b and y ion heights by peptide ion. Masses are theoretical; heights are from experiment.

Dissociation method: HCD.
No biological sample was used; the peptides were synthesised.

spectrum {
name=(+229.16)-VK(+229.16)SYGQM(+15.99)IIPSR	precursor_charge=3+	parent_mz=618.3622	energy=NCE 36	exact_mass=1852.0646
          M/Z intensity (%)    assignment
-----------------------------------------
      175.119            71            y1
      262.151             4            y2
      329.239            22            b1
      343.752            18         b2 2+
      359.204            67            y3
      387.268            24         b3 2+
      468.800            33         b4 2+
      472.288            22            y4
      497.310            38         b5 2+
      561.340           100         b6 2+
      585.372            24            y5
      634.857            49         b7 2+
      686.497             4            b2
      691.399            24         b8 2+
      732.407             7            y6
      747.941            13         b9 2+
      762.924             7        y11 2+
      796.468            11        b10 2+
      839.984             4        b11 2+
      917.487            13            y8
      993.613             4            b5
     1080.551             9            y9
     1121.672             7            b6
     1167.583             2           y10
}

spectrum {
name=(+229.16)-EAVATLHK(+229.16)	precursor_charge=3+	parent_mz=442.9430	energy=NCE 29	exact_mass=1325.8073
          M/Z intensity (%)    assignment
-----------------------------------------
      257.171           100         y2 2+
      313.713             8         y3 2+
      376.276            73            y1
      430.250            14            b2
      476.277             6         b7 2+
      513.335            75            y2
      529.318            18            b3
      600.355            47            b4
      626.419             6            y3
      701.403            61            b5
      814.487            19            b6
}

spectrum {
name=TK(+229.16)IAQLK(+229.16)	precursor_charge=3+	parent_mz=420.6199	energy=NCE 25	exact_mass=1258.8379
          M/Z intensity (%)    assignment
-----------------------------------------
      286.702            11         b3 2+
      309.213             5         y3 2+
      322.221             6         b4 2+
      376.276           100            y1
      386.250            17         b5 2+
      459.313            90            b2
      489.360            78            y2
      572.397            56            b3
      617.418            69            y3
      643.434            17            b4
      688.456            22            y4
      771.493             5            b5
}

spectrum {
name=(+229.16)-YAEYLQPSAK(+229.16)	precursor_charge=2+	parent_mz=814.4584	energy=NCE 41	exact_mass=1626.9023
          M/Z intensity (%)    assignment
-----------------------------------------
      376.276            32            y1
      393.234            49            b1
      447.313            18            y2
      464.271            37            b2
      534.345            12            y3
      593.313           100            b3
      631.398            73            y4
      756.377            63            b4
      759.456             5            y5
      869.461            26            b5
      872.540             3            y6
      997.519            13            b6
     1035.604             2            y7
}

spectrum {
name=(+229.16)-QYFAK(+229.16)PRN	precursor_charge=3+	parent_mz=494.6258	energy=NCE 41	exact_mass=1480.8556
          M/Z intensity (%)    assignment
-----------------------------------------
      120.081            61        imm. F
      133.061             5            y1
      358.229           100            b1
      386.215            26            y3
      521.292            99            b2
      548.831           100         b5 2+
      562.824            16         y7 2+
      597.358            13         b6 2+
      668.361            60            b3
      739.398            60            b4
      743.473             9            y4
      814.510            10            y5
      961.578            18            y6
     1124.641            24            y7
}

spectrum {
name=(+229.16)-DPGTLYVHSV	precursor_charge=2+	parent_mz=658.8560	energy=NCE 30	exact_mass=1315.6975
          M/Z intensity (%)    assignment
-----------------------------------------
      205.118             4            y2
      342.177            63            y3
      345.197            46            b1
      441.246             6            y4
      442.250             2            b2
      499.271             2            b3
      556.801            52         b8 2+
      600.319            55            b4
      604.309             1            y5
      713.403            59            b5
      875.462             4            y8
      876.466            99            b6
      972.515            10            y9
      975.535           100            b7
}

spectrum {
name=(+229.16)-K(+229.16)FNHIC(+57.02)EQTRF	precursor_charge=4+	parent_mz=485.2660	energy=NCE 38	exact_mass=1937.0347
          M/Z intensity (%)    assignment
-----------------------------------------
      166.086             5            y1
      294.218             5         b1 2+
      322.187             2            y2
      329.204             5         b4 3+
      366.899             2         b5 3+
      367.752             8         b2 2+
      420.243             2         b6 3+
      420.687             1         y6 2+
      423.235             7            y3
      424.773           100         b3 2+
      463.257             1         b7 3+
      493.303            73         b4 2+
      549.845             4         b5 2+
      551.294            13            y4
      587.428             2            b1
      680.336            16            y5
      840.367            44            y6
      848.539             8            b3
      953.451             5            y7
}

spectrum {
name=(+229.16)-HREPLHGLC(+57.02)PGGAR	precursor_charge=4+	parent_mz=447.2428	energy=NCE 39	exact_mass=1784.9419
          M/Z intensity (%)    assignment
-----------------------------------------
      175.119            19            y1
      229.130            23         y5 2+
      246.156             2            y2
      262.169             3         b2 2+
      303.178             9            y3
      309.145             2         y6 2+
      326.690            10         b3 2+
      333.861            35         b6 3+
      352.868            22         b7 3+
      360.199            46            y4
      367.229             2            b1
      375.216             8         b4 2+
      431.758            72         b5 2+
      457.252           100            y5
      500.288            31         b6 2+
      523.330             2            b2
      528.799            95         b7 2+
      585.341            10         b8 2+
      617.282            12            y6
      652.373             4            b3
      787.388             2            y8
      862.510             4            b5
}

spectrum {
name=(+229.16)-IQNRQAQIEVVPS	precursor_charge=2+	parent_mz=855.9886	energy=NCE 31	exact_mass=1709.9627
          M/Z intensity (%)    assignment
-----------------------------------------
      203.103            52            y2
      302.171             7            y3
      343.254             4            b1
      471.313             1            b2
      534.809             6         b7 2+
      591.351             5         b8 2+
      655.873            82         b9 2+
      705.407           100        b10 2+
      741.457            10            b4
      754.941            90        b11 2+
      803.467             2        b12 2+
     1181.695             1            b8
     1310.738             3            b9
     1409.806             3           b10
     1508.875             5           b11
}

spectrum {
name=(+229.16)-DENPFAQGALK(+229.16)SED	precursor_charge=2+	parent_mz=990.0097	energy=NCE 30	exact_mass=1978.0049
          M/Z intensity (%)    assignment
-----------------------------------------
      345.197            46            b1
      474.240            53            b2
      588.283           100            b3
      685.335            14            b4
      696.372             6        y11 2+
      707.377            31            y4
      815.454            79        b11 2+
      820.461            18            y5
      832.404            28            b5
      858.970            25        b12 2+
      891.498            13            y6
      903.441            35            b6
      923.491            61        b13 2+
      948.520            56            y7
     1031.500            31            b7
     1076.578            26            y8
     1088.521             9            b8
     1147.616            28            y9
     1159.558            14            b9
     1272.642            12           b10
     1294.684             8           y10
     1391.737            46           y11
     1505.780            12           y12
     1634.822             7           y13
}

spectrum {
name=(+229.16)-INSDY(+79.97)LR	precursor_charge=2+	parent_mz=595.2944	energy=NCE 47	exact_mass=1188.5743
          M/Z intensity (%)    assignment
-----------------------------------------
      175.119           100            y1
      288.203            12            y2
      343.254            26            b1
      457.297            16            b2
      531.233            27            y3
      544.329             7            b3
      646.260             3            y4
      659.356            57            b4
      733.292             4            y5
      847.335             4            y6
      902.386             3            b5
}

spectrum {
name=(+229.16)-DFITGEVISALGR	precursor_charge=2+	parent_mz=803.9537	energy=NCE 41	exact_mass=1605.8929
          M/Z intensity (%)    assignment
-----------------------------------------
      175.119            40            y1
      232.140            11            y2
      345.197           100            b1
      416.262            10            y4
      492.266            64            b2
      503.294            13            y5
      605.350            36            b3
      616.378             9            y6
      706.397            21            b4
      715.446            23            y7
      763.419            24            b5
      844.489             5            y8
      892.461            88            b6
      901.510            22            y9
      991.530            38            b7
     1002.558            34           y10
     1104.614             8            b8
     1115.642            15           y11
     1191.646             4            b9
     1262.710            40           y12
}

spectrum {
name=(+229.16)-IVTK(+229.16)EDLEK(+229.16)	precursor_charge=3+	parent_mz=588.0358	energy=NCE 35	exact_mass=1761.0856
          M/Z intensity (%)    assignment
-----------------------------------------
      343.254            29            b1
      376.276            24            y1
      442.323            12            b2
      450.818             6         b4 2+
      505.318            12            y2
      515.339            12         b5 2+
      572.853           100         b6 2+
      610.369             6         y6 2+
      618.402            53            y3
      660.892            18         y7 2+
      693.916            12         b8 2+
      710.427            47         y8 2+
      733.429            12            y4
      862.472            12            y5
}

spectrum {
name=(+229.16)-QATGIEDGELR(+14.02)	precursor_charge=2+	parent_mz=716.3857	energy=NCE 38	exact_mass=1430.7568
          M/Z intensity (%)    assignment
-----------------------------------------
      189.135            70            y1
      302.219            93            y2
      358.229            63            b1
      429.266            31            b2
      488.283           100            y4
      530.314            16            b3
      587.335            22            b4
      603.310            12            y5
      700.419            21            b5
      732.352             5            y6
      829.462            11            b6
      845.436             2            y7
      902.458             9            y8
      944.489            27            b7
     1001.510             8            b8
     1003.505            10            y9
     1074.543            18           y10
     1130.553            25            b9
     1243.637             5           b10
}